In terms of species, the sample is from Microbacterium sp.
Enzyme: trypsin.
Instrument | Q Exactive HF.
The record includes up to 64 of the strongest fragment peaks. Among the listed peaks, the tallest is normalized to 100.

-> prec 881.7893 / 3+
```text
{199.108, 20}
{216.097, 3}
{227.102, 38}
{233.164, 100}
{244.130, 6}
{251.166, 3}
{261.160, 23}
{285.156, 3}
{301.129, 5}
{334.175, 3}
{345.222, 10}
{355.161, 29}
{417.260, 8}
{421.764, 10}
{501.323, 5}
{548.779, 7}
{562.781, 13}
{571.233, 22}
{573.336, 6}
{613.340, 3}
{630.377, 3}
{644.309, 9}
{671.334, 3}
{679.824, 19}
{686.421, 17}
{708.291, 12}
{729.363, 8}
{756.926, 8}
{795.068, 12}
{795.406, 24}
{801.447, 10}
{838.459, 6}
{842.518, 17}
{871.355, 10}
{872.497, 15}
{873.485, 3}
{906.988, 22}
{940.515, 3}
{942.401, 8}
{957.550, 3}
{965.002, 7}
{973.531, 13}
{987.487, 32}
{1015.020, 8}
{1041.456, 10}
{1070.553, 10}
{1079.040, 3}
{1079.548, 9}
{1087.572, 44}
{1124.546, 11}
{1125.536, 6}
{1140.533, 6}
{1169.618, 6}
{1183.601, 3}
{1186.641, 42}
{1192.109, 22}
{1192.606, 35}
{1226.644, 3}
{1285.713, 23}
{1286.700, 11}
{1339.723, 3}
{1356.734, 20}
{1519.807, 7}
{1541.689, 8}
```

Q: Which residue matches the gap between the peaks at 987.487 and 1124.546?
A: The gap is 137.059, which matches histidine (H), residue mass 137.059.

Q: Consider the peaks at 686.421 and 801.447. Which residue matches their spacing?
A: A residue mass of 115.027, that of aspartate (D), matches the observed gap of 115.026.

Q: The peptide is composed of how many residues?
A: Number of residues: 23.

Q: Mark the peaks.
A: 345.222 y3, 573.336 y5, 686.421 y6, 801.447 y7, 973.531 y9, 1087.572 y10, 1186.641 y11, 1285.713 y12, 1356.734 y13, 1519.807 y14, 417.260 b3, 987.487 b8, 1124.546 b9, 562.781 b9++, 644.309 b10++, 679.824 b11++, 729.363 b12++, 1070.553 y10-NH3, 1169.618 y11-NH3, 1339.723 y13-NH3, 334.175 int. YAV, 355.161 int. PEQ, 571.233 int. PEQTD, 708.291 int. PEQTDH

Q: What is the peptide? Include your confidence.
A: RLFPEQTDHYAVVNTADLVEAVR (0.99)

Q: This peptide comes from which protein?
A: Beta sliding clamp (MLI01_01620, A0A4Y4B4R4, Microbacterium maritypicum), residues 247 to 269; it is shared, with other genes numbering 1.

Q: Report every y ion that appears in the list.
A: y3, y5, y6, y7, y9, y10, y11, y12, y13 and y14.

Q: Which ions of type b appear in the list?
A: b3, b8, b9, b10, b11 and b12.

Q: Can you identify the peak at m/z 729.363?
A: m/z 729.363 is labelled b12++, which refers to the first 12 residues (RLFPEQTDHYAV), charge 2+.